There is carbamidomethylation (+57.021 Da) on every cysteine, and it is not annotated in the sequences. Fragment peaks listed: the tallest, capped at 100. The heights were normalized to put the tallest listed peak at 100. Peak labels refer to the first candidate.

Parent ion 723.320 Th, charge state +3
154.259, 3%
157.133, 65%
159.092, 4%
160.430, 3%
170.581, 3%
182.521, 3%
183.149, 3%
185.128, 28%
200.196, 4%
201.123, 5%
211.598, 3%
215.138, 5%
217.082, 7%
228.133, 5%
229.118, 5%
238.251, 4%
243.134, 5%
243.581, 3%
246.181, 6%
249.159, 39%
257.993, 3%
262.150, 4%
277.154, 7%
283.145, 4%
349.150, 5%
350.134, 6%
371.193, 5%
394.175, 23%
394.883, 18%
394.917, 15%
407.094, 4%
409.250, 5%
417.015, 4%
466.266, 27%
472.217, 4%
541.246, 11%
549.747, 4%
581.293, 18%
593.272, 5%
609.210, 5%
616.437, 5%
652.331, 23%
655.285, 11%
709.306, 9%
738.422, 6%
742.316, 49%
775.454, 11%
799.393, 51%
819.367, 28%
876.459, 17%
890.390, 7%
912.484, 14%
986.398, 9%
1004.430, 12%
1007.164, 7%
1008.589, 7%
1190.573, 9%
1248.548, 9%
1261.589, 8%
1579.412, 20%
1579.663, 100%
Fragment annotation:
m/z 742.316: y6+
m/z 249.159: a2+
m/z 394.175: y3+
m/z 541.246: y4+
m/z 655.285: y5+
m/z 709.306: b6+
m/z 986.398: y8-NH3+
m/z 277.154: b2+
m/z 349.150: internal-NFS
m/z 549.747: y9-H2O++
Possible sequences:
* YLSETDIDDINFSNFCSK (confidence 0.90)
Formula: C94H138N22O35S
Theoretical neutral mass: 2166.9416 Da
Organism: Schistosoma mansoni
Residues whose order the peaks leave open: Y1-L2, S3-D6, I7-F12, C16-K18

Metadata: The origin of the sample is Schistosoma mansoni. Conditions of this sample: material: esophageal fragment of adult worm; time: adult, 45 days after mouse infection. The sample was digested using trypsin. Acquisition instrument: Q Exactive HF.